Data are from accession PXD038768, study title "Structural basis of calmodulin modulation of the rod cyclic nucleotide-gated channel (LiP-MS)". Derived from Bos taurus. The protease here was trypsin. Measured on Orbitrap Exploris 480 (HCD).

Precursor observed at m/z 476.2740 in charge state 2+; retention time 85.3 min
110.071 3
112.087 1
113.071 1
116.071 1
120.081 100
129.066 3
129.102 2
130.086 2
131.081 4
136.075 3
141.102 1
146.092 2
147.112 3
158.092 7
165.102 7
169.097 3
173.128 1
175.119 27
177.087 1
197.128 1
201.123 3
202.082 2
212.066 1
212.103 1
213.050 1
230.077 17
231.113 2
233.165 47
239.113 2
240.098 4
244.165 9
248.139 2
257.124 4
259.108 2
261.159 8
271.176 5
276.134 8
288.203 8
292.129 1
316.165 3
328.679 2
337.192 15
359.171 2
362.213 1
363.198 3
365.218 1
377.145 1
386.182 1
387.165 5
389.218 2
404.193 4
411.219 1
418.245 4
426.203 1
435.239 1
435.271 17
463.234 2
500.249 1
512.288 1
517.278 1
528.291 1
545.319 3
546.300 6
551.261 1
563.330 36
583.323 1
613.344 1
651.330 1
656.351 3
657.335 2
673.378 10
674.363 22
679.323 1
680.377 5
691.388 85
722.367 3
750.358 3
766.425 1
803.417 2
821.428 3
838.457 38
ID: LFQQFLR
Reliability: 99%
Mods: none; Error: -0.4 ppm; Matched intensity: 73%; Protein: Rhodopsin kinase GRK1 (GRK1, P28327); Location: 71-77; Species: Bos taurus
Peak identities: {"y1": 175.119, "y2": 288.203, "y3": 435.271, "y4": 563.330, "y5": 691.388, "y6": 838.457, "b2": 261.159, "b3": 389.218, "b4": 517.278, "y1-NH3": 158.092, "y2-NH3": 271.176, "y3-NH3": 418.245, "y4-H2O": 545.319, "y4-NH3": 546.300, "y5-NH3": 674.363, "y6-NH3": 821.428, "y6-NH3++": 411.219, "b4-NH3": 500.249, "a2": 233.165, "internal-FQ-CO": 248.139, "internal-QQ": 257.124, "internal-FQ": 276.134, "internal-FQQ": 404.193, "internal-FQQF": 551.261, "imm R-NH3": 112.087, "imm F": 120.081}